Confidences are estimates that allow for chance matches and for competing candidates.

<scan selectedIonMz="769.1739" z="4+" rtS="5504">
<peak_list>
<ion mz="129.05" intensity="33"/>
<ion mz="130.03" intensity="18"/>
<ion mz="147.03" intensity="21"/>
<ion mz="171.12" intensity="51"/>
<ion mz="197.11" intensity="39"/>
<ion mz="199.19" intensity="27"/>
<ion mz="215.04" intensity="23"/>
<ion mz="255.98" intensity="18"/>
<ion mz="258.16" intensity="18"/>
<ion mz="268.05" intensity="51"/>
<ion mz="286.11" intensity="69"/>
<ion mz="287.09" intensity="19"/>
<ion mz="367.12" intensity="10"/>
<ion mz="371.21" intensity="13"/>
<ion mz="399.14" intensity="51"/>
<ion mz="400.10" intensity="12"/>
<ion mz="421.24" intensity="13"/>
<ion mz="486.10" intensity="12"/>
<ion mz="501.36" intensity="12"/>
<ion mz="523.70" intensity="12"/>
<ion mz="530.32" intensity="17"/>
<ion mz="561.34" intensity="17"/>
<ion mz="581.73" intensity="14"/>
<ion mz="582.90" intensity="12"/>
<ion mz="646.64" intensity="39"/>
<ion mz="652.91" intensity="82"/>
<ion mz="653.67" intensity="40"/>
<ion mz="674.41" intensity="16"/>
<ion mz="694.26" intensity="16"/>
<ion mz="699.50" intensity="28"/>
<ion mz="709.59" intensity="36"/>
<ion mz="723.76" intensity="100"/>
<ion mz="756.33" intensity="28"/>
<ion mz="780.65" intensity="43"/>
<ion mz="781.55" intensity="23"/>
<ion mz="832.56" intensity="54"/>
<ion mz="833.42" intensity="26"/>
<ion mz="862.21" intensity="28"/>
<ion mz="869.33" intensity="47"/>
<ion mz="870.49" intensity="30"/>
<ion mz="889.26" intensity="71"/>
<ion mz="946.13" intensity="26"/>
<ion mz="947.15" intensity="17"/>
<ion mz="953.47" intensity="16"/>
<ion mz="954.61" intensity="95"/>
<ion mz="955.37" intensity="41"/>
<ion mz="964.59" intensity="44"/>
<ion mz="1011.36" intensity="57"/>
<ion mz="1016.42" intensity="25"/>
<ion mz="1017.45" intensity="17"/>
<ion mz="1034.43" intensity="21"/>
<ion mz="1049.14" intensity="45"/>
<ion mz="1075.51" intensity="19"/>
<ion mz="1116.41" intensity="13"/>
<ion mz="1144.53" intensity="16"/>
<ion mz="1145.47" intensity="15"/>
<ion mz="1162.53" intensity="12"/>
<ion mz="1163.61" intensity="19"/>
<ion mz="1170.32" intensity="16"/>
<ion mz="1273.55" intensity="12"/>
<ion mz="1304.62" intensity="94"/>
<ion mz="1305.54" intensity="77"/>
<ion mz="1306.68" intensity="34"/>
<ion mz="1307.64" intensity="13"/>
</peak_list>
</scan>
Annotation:
147.03  y1
561.34  y5
674.41  y6
1304.62  y11
652.91  y11++
709.59  y12++
780.65  y14++
199.19  b2
286.11  b3
756.33  b7
869.33  b8
1016.42  b9
1144.53  b10
1273.55  b11
129.05  y1-H2O
268.05  b3-H2O
171.12  a2
258.16  a3
870.49  b8 isotope
1017.45  b9 isotope
1305.54  y11 isotope
Best match: VVSGRQEIFQEQLAAIPEFKELGPLFK (very strong, 99%)
Modifications: none
Precursor error: +0.5 ppm
Cleavages seen: 13 of 26
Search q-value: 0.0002

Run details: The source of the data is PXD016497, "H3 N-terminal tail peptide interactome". Sampled organism(s): Xenopus laevis. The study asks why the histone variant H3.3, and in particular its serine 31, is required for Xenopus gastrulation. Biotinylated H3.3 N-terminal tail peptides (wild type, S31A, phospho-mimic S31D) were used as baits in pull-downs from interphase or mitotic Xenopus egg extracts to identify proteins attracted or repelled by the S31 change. Conditions of this sample: material: egg extract; extract: biotinylated H3.3 N-terminal tail peptide pull-down, streptavidin beads. Protein cleavage by trypsin. Instrument: Orbitrap Fusion, HCD. Fragment tolerance: 0.5 m/z.